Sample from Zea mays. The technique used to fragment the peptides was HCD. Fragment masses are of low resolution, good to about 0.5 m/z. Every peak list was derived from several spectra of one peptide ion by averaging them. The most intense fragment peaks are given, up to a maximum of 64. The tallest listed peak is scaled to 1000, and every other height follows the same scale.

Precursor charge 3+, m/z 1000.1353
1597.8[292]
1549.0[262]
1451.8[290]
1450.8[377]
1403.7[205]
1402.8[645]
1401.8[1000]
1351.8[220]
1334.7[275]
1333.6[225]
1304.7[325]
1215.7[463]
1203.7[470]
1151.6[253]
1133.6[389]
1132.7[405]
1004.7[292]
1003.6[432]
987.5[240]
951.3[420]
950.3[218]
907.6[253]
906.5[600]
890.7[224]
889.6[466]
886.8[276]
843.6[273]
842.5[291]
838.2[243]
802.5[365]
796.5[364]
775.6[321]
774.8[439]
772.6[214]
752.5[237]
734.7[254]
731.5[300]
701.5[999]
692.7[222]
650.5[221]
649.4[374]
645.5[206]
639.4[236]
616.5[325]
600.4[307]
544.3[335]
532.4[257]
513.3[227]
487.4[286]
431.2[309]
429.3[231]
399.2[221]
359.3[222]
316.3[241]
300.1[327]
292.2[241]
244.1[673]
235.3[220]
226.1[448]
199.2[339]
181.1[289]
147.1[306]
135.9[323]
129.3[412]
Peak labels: y1 147.1; y3 359.3; y4 487.4; y5 616.5; y6 731.5; y7 802.5; y8 889.6; y9 1003.6; y10 1132.7; y11 1203.7; y12 1304.7; y13 1401.8; y13^2 701.5; y14 1549.0; y14^2 774.8; b2 244.1; b5 600.4; b10 1151.6; b12 1351.8; b13 1450.8; b14 1597.8; b12-18 1333.6; b12-17 1334.7; y8 iso1 890.7; y9 iso1 1004.7; y13 iso1 1402.8; b13 iso1 1451.8
Call: ENINESDPHDSLVFPTAENSADEQLVK
Probability correct: 0.99
Theoretical neutral mass: 2997.3840 Da
Cleavages seen: 17 of 26